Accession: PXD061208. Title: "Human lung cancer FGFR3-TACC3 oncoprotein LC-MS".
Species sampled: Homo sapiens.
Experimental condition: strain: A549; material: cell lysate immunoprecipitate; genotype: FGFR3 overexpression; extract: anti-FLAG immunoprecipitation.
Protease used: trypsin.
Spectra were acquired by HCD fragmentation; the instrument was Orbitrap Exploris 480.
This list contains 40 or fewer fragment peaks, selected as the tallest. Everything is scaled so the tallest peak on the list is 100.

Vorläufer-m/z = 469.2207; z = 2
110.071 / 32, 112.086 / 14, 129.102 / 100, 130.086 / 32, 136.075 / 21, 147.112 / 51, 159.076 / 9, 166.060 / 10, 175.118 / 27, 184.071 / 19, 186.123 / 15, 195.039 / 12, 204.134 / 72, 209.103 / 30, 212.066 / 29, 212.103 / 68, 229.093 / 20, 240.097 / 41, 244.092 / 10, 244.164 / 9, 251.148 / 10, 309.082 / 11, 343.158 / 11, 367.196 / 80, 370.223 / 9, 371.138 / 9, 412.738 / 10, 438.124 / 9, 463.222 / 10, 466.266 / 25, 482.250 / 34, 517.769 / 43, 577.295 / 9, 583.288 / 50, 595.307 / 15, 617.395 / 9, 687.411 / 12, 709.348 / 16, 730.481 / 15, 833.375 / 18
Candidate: NNNEVYGK
Estimated confidence: 99%
PTMs: none
Molecular formula: C39H60N12O15
Precursor error: -3.5 ppm
Species: Homo sapiens
Precursor neutral mass: 936.427 Da
Stretches of unproven order: none
Annotation:
147.112 y_1
204.134 y_2
367.196 y_3
466.266 y_4
595.307 y_5
709.348 y_6
229.093 b_2
129.102 y_1-H2O
130.086 y_1-NH3
186.123 y_2-H2O
577.295 y_5-H2O
212.066 b_2-NH3
343.158 int(NEV)
136.075 imm. Y